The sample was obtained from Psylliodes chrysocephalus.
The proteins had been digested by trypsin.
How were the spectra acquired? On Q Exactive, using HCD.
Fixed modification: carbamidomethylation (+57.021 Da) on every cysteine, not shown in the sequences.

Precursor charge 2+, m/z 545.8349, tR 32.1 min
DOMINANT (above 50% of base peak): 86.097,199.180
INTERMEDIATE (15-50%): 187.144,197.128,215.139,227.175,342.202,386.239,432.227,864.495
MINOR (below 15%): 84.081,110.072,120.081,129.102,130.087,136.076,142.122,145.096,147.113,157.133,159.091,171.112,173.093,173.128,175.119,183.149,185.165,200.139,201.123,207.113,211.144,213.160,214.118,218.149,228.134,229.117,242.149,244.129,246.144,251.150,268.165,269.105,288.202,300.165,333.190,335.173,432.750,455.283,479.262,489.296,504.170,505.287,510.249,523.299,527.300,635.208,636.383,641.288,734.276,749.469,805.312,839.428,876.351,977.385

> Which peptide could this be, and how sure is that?
LLDIIHPAAK
Probability correct: 99%

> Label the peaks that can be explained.
imm. K-NH3 84.081
imm. L/I 86.097
imm. H 110.072
y1-H2O 129.102
y1-NH3 130.087
y1 147.113
a2 199.180
y2-H2O 200.139
y2-NH3 201.123
y2 218.149
b2 227.175
int(LD) 229.117
int(IH) 251.150
b3 342.202
y4 386.239
y8++ 432.750
b4 455.283
int(DIIH) 479.262
y9++ 489.296
y5 523.299
y6 636.383
y7 749.469
y8 864.495

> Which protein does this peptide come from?
T-complex protein 1 subunit eta (PSYICH_LOCUS4413, A0A9P0CRP6), residues 68 to 77.